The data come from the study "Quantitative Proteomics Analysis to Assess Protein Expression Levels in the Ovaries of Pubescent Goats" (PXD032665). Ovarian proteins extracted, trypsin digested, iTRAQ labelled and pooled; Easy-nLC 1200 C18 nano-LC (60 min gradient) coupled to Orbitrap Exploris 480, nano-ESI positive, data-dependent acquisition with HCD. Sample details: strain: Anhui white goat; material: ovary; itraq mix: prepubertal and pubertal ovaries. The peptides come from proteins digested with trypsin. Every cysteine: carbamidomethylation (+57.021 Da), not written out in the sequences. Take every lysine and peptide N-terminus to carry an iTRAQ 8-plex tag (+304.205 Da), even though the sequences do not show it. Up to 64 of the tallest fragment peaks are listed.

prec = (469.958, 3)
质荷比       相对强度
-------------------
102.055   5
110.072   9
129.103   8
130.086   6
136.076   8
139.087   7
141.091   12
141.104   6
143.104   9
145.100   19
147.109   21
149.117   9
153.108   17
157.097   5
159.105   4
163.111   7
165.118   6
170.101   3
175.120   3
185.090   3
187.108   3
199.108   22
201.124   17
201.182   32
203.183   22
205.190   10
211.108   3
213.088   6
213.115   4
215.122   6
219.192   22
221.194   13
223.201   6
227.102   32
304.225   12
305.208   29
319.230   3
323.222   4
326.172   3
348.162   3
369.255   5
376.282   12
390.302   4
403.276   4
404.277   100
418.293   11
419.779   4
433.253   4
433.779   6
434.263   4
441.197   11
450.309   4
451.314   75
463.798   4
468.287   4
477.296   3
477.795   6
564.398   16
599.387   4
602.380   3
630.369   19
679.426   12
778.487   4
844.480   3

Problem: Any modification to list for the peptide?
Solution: The answer is no.

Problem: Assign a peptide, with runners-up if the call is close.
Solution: VPEVDIK - fairly high

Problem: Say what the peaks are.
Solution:
- Imm-E, 102.06
- whole tag, 305.21
- a1, 376.28
- b1, 404.28
- int(PEVD), 441.20
- y1, 451.31
- y2, 564.40
- a3, 602.38
- b3, 630.37
- y3, 679.43
- y4, 778.49

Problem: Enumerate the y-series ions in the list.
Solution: y1, y2, y3 and y4.